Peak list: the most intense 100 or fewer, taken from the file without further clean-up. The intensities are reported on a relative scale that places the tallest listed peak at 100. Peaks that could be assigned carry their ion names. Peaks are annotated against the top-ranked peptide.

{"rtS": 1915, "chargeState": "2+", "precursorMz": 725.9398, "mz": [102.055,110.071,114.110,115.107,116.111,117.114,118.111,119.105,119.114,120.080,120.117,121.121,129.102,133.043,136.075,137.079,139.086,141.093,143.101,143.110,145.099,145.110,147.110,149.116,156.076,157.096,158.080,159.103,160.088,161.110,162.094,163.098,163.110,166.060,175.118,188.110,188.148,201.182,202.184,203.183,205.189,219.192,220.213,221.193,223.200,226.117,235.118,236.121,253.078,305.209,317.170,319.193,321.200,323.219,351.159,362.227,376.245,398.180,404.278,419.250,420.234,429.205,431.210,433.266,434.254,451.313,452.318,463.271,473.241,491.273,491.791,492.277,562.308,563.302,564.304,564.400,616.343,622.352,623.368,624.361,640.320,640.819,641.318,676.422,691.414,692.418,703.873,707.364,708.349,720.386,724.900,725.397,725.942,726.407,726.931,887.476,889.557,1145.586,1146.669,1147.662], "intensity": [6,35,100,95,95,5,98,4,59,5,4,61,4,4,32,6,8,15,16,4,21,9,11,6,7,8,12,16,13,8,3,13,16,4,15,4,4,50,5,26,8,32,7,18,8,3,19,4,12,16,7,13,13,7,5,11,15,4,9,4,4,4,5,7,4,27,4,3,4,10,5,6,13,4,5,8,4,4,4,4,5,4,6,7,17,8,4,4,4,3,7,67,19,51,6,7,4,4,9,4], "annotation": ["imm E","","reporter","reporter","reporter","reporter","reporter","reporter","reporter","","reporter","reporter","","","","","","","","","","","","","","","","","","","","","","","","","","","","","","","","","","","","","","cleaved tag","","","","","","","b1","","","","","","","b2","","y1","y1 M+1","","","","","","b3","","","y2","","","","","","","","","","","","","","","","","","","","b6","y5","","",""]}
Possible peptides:
  (+304.21)-AGEPIDIK(+304.21) (90%)
Modified residues: an iTRAQ 8-plex tag on the N-terminus and an iTRAQ 8-plex tag on K8
Cleavages seen: 5 of 7
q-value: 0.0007
Organism: Penaeus vannamei
Residues the ladder does not order: P4-D6

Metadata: The sample under study is from Penaeus vannamei. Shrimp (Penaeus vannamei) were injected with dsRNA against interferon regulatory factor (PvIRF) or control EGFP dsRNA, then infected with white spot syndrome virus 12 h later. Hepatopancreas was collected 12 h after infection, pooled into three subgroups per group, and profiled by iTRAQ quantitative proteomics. Cleaved with trypsin. MS used: Q Exactive HF.